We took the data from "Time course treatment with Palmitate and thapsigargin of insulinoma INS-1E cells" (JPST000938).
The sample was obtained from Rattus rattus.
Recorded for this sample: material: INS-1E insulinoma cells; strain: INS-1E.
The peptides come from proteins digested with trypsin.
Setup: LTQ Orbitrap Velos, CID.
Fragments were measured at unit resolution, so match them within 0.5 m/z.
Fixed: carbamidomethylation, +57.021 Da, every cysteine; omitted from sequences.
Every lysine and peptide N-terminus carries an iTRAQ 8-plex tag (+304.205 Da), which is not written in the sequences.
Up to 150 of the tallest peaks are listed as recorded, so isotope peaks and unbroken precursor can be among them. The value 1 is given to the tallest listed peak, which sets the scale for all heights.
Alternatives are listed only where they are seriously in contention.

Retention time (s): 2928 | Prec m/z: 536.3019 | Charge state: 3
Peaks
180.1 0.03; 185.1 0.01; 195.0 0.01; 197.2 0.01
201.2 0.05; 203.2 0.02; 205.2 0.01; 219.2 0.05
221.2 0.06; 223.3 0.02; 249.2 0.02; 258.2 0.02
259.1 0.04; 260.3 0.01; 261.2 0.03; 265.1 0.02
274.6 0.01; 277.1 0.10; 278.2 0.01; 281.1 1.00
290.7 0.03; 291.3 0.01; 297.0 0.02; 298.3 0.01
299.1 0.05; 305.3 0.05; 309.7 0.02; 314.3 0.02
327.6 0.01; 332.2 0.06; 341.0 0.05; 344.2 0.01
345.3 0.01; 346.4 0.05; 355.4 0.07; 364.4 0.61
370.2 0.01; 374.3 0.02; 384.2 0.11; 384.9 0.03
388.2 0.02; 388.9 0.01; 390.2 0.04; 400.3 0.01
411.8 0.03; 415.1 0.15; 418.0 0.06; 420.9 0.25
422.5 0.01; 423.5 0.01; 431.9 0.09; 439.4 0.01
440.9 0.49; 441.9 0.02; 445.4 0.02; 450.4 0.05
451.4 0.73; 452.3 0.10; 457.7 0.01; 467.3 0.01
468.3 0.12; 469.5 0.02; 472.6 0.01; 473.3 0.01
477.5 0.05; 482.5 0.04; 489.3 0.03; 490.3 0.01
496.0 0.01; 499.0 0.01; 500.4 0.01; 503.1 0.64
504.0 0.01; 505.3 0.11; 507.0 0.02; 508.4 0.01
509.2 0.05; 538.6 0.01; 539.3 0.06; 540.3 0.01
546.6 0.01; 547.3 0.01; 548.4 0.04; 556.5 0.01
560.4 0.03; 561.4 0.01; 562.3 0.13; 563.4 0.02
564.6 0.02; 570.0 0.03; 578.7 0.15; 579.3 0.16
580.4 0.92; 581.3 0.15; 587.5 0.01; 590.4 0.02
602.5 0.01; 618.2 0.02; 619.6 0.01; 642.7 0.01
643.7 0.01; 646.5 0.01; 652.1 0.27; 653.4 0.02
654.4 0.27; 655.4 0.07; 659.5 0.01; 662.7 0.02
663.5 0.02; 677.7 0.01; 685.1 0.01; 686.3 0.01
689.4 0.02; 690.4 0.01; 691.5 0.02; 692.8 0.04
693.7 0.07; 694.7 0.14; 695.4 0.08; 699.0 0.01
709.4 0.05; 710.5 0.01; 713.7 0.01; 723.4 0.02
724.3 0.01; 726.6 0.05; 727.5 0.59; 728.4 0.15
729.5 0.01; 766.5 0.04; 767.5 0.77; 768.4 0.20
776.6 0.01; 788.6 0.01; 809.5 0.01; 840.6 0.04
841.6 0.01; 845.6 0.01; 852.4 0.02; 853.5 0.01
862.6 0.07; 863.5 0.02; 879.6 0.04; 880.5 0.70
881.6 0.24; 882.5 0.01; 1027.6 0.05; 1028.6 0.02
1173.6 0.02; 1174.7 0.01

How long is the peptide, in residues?
Its length is 8 residues.

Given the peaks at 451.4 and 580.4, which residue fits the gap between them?
With a residue mass of 129.0, glutamate (E) matches the gap of 129.0.

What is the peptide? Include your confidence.
1) YADLLM[Oxidation]EK (0.99)

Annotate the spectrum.
y2^2 at 290.7, y3^2 at 364.4, b4^2 at 384.2, y4^2 at 420.9, b5-18^2 at 431.9, b5^2 at 440.9, y1 at 451.4, y1 iso1 at 452.3, b1 at 468.3, b1 iso1 at 469.5, y5^2 at 477.5, b6-18^2 at 505.3, b2 at 539.3, b2 iso1 at 540.3, y2-18 at 562.3, b7^2 at 578.7, y2 at 580.4, y2 iso1 at 581.3, b3 at 654.4, b3 iso1 at 655.4, y3-18 at 709.4, y3-18 iso1 at 710.5, y3 at 727.5, y3 iso1 at 728.4, b4 at 767.5, b4 iso1 at 768.4, y4 at 840.6, y4 iso1 at 841.6, b5-18 at 862.6, b5-18 iso1 at 863.5, b5 at 880.5, b5 iso1 at 881.6, b6 at 1027.6, b6 iso1 at 1028.6

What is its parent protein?
Cell division cycle 5-like protein (Cdc5l, O08837, Rattus norvegicus), residues 788 to 795.

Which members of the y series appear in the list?
y1, y2, y3, y4 and y5.